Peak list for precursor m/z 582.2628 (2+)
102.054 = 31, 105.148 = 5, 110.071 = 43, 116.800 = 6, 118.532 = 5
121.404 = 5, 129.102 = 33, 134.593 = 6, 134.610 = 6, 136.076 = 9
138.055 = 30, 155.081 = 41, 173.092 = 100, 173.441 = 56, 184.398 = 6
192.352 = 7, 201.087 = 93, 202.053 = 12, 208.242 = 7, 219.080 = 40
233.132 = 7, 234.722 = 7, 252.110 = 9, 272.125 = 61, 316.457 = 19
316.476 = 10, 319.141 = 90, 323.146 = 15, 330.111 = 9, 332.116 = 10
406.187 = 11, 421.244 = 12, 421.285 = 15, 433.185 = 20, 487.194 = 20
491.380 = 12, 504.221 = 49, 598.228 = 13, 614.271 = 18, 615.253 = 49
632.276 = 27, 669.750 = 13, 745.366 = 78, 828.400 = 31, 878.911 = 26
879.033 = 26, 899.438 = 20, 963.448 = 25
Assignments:
y(2) +HY	319.141
y(3) +N	433.185
y(4) +A	504.221
y(5) +Q	632.276
y(6) +L	745.366
y(8) +AM(+15.99)	963.448
b(2) +AE	201.087
b(3) +A	272.125
y(4)-NH3	487.194
y(5)-NH3	615.253
y(7)-CH4SO	828.400
y(8)-CH4SO	899.438
a(2)	173.092
int AM(+15.99)	219.080
int NH	252.110
int ANH	323.146
imm(E)	102.054
imm(H)	110.071
imm(Y)	136.076
Suggested sequence: AEAM(+15.99)LQANHY, 0.99
Modified residues: oxidation on M4 | Molecular formula: C49H74N14O17S | Calculated monoisotopic mass: 1162.5077 Da | Bonds covered: 7 of 9 | Precursor neutral mass: 1162.511 Da | Residues the ladder does not order: A1-E2, H9-Y10

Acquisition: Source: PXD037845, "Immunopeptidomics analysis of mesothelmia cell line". Source organism: Homo sapiens. Data were acquired on peptides that had not been treated with a protease. The mass spectrometer was Orbitrap Fusion.